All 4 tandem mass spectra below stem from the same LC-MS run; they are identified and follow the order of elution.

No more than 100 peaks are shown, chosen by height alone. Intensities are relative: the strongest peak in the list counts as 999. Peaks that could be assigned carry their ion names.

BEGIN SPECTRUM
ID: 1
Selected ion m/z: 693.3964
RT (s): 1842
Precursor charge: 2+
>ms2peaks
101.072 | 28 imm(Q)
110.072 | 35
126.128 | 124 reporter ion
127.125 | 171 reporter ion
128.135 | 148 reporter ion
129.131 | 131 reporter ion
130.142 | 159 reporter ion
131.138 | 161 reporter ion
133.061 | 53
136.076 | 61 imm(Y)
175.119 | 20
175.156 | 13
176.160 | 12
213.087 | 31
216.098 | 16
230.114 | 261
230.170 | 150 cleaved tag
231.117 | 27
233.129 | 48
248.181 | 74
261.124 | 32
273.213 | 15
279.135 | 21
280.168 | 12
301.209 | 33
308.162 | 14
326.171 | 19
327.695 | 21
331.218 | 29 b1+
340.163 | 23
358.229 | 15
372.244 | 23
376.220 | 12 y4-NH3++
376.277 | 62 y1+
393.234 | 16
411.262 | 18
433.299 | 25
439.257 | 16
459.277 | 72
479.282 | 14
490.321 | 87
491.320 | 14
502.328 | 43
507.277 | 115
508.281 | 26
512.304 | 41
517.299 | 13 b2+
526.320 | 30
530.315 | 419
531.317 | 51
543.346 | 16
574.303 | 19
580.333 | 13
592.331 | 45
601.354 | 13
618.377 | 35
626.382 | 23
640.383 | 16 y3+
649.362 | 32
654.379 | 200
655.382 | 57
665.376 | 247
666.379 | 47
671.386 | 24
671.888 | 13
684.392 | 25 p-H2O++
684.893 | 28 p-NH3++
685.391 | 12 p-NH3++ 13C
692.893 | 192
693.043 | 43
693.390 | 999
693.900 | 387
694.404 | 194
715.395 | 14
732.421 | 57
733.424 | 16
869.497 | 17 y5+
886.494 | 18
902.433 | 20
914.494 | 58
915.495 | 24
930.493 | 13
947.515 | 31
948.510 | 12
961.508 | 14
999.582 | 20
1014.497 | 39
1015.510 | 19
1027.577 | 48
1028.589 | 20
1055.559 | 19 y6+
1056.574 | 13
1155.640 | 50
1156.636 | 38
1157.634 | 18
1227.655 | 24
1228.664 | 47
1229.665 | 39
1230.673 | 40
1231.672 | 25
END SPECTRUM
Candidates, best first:
* [+229.1629]-TWTQTYK[+229.1629] | very likely, 90%
Bonds covered: 4 of 6
Observed mass: 1384.778 Da
Order not fixed by the main ion series: T3-Q4, T5-Y6

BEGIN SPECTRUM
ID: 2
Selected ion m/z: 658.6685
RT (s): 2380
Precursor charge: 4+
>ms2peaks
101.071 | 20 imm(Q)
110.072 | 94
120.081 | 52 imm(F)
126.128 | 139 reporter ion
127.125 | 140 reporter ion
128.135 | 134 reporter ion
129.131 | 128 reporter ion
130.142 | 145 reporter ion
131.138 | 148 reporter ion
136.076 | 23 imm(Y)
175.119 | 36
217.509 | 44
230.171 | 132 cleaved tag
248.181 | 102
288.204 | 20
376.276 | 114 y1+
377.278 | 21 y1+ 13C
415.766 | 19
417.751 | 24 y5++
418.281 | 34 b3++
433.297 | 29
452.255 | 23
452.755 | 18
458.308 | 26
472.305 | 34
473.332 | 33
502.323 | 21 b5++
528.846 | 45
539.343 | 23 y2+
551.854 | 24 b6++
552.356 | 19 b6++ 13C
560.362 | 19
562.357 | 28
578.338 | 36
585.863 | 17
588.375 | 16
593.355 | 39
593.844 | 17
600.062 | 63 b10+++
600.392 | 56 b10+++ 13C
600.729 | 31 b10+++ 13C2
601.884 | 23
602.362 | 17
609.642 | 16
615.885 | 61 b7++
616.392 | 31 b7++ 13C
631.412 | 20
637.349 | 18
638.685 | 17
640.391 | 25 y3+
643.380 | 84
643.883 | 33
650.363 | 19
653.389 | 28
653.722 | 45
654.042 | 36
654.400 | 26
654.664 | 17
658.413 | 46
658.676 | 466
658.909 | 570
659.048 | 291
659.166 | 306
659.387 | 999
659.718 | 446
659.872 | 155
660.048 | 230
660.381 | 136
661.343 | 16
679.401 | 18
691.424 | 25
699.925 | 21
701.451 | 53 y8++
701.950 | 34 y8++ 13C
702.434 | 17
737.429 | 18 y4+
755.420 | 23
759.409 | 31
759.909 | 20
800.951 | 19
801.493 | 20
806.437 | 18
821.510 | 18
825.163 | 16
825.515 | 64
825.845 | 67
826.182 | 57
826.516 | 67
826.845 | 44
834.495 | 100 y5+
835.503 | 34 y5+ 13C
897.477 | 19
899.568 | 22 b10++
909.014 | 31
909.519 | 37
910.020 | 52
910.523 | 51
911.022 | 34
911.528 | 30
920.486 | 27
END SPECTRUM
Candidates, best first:
* [+229.1629]-TFK[+229.1629]PAVQPLK[+229.1629]PPTYK[+229.1629] | near certain, 99%
Bonds covered: 9 of 14
Observed mass: 2630.645 Da
Order not fixed by the main ion series: T1-K3, P4-A5, P8-K10

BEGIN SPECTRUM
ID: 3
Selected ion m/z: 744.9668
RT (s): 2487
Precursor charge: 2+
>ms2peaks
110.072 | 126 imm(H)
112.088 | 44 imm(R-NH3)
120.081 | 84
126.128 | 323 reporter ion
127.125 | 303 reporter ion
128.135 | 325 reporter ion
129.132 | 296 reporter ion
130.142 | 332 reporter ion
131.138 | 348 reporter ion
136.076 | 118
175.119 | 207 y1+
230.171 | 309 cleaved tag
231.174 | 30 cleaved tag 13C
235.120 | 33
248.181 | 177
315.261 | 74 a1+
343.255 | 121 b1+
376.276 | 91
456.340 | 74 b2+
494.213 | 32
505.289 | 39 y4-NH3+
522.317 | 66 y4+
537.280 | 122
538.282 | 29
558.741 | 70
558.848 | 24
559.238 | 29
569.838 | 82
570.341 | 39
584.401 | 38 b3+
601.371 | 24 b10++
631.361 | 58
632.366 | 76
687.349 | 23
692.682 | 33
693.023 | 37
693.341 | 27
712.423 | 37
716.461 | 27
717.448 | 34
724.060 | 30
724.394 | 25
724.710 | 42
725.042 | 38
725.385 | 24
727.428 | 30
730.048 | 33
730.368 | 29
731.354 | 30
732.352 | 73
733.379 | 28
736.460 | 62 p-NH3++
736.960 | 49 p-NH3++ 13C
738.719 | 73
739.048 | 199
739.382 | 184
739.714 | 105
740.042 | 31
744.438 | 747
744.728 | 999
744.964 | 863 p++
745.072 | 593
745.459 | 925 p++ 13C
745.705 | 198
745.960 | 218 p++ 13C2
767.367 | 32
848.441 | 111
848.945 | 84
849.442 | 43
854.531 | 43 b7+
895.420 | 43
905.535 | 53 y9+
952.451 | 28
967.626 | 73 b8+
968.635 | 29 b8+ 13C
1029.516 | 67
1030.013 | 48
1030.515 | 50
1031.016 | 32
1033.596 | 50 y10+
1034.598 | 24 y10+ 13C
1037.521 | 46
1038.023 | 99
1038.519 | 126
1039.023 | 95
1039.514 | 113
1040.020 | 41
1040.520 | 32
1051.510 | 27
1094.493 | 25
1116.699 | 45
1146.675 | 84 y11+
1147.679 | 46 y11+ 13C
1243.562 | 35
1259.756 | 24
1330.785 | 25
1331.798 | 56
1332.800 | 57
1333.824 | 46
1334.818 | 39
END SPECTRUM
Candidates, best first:
* [+229.1629]-ILQGGVGIPHIR | near certain, 99%
Bonds covered: 7 of 11
Observed mass: 1487.919 Da
Order not fixed by the main ion series: G4-G7, P9-H10

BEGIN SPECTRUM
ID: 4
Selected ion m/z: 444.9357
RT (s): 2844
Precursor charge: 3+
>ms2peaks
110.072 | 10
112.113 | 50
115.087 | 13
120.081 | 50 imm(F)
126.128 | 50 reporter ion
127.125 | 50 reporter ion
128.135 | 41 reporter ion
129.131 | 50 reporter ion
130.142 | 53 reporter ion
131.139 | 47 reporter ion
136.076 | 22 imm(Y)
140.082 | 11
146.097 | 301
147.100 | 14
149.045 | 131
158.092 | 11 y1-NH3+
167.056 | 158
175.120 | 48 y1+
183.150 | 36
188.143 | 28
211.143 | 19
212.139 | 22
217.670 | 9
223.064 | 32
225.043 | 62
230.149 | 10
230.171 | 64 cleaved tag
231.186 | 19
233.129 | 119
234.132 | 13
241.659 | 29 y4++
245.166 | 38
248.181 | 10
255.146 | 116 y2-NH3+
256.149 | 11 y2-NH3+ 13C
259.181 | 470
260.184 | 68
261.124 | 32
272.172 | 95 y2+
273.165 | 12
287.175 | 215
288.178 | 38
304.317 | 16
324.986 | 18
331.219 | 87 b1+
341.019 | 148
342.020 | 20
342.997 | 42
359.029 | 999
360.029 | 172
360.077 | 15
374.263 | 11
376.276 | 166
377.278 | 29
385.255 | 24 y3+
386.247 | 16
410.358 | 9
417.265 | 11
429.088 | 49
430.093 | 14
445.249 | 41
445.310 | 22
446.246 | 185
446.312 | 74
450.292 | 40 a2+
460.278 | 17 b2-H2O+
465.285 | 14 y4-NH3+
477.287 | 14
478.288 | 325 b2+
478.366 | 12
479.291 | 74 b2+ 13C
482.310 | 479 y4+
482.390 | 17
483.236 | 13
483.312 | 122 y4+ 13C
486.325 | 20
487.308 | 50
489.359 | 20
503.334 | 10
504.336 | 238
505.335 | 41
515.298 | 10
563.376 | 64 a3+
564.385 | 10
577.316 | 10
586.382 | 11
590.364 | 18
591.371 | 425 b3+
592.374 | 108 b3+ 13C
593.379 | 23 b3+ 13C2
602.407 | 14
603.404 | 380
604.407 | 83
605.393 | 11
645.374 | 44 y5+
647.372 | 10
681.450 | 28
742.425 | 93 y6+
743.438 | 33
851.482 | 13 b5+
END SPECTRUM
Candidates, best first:
* [+229.1629]-TFIPYPLPR | near certain, 99%
Bonds covered: 8 of 8
Observed mass: 1331.785 Da
Order not fixed by the main ion series: none

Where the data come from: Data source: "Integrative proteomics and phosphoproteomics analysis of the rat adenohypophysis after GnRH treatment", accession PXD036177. Sampled organism(s): Rattus norvegicus. Sample conditions: material: adenohypophysis; multiplexed conditions: negative control and GnRH (gonadorelin) treated. The proteins underwent trypsin digestion. Instrument used: Q Exactive HF. Fragmentation used: HCD.